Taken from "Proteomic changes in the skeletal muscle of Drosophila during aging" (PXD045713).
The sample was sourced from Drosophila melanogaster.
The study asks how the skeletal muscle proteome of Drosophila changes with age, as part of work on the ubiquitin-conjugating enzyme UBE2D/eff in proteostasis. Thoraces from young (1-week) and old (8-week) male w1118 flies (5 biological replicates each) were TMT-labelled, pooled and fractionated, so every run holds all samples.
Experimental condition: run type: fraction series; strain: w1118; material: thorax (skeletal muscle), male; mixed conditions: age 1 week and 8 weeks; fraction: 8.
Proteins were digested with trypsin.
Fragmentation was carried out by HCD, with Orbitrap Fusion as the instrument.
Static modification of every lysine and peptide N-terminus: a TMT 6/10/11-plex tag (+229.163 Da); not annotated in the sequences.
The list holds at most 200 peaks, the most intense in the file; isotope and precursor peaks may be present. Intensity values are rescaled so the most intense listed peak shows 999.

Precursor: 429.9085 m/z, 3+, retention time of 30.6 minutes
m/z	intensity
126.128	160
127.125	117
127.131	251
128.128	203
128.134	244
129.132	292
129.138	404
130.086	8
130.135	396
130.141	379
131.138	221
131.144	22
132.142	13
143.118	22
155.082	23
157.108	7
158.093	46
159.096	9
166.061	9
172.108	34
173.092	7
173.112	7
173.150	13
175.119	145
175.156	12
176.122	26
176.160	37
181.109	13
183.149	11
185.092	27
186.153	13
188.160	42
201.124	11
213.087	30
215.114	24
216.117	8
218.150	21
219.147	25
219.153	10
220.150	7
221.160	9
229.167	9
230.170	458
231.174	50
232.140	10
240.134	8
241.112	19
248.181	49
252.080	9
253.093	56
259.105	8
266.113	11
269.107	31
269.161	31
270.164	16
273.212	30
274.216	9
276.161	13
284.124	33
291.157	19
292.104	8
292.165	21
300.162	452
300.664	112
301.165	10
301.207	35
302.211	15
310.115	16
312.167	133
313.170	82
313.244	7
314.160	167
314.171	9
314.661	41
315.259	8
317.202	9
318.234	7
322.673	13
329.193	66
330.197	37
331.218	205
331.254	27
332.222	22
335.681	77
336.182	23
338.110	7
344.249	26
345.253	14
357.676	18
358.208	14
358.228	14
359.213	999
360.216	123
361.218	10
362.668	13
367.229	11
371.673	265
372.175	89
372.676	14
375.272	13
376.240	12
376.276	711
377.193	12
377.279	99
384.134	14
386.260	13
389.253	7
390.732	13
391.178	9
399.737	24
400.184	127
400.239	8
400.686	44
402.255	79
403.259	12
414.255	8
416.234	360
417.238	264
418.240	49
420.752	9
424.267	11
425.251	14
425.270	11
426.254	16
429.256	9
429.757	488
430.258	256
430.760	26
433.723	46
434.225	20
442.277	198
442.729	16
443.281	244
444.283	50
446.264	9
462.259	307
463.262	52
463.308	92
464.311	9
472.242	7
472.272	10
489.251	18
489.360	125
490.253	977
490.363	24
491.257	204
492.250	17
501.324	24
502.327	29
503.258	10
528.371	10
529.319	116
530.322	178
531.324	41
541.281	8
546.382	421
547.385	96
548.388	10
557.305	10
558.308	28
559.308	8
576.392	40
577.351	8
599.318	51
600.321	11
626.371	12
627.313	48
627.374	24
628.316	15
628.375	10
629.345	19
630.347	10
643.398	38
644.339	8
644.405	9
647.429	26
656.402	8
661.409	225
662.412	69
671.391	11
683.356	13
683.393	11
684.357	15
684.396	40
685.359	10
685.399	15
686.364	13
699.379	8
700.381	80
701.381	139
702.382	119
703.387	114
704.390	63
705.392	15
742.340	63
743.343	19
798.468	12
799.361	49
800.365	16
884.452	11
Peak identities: 126.128 = reporter, 127.125 = reporter, 127.131 = reporter, 128.128 = reporter, 128.134 = reporter, 129.132 = reporter, 129.138 = reporter, 130.135 = reporter, 130.141 = reporter, 131.138 = reporter, 131.144 = reporter, 132.142 = reporter iso1, 230.170 = intact tag, 231.174 = intact tag iso1, 241.112 = internal-MH-CO, 253.093 = internal-HD, 269.107 = internal-MH, 310.115 = internal-HDG, 314.160 = b(3)^2, 314.661 = b(3)^2 iso1, 331.218 = a(1), 332.222 = a(1) iso1, 359.213 = b(1), 360.216 = b(1) iso1, 361.218 = b(1) iso2, 362.668 = b(4)-H2O^2, 371.673 = b(4)^2, 372.175 = b(4)^2 iso1, 372.676 = b(4)^2 iso2, 376.276 = y(1), 377.279 = y(1) iso1, 384.134 = internal-MHD, 390.732 = y(5)-H2O^2, 391.178 = b(5)-H2O^2, 399.737 = y(5)^2, 400.184 = b(5)^2, 400.239 = y(5)^2 iso1, 400.686 = b(5)^2 iso1, 462.259 = a(2), 463.262 = a(2) iso1, 472.242 = b(2)-H2O, 489.360 = y(2), 490.253 = b(2), 490.363 = y(2) iso1, 491.257 = b(2) iso1, 528.371 = y(3)-H2O, 546.382 = y(3), 547.385 = y(3) iso1, 548.388 = y(3) iso2, 599.318 = a(3), 600.321 = a(3) iso1, 627.313 = b(3), 628.316 = b(3) iso1, 643.398 = y(4)-H2O, 644.405 = y(4)-H2O iso1, 661.409 = y(4), 662.412 = y(4) iso1, 742.340 = b(4), 743.343 = b(4) iso1, 798.468 = y(5), 799.361 = b(5), 800.365 = b(5) iso1
Best candidate: EMHDGIK [0.99]
Calculated monoisotopic mass: 1286.7059 Da; Error: -1.7 ppm; Share of listed intensity explained: 61%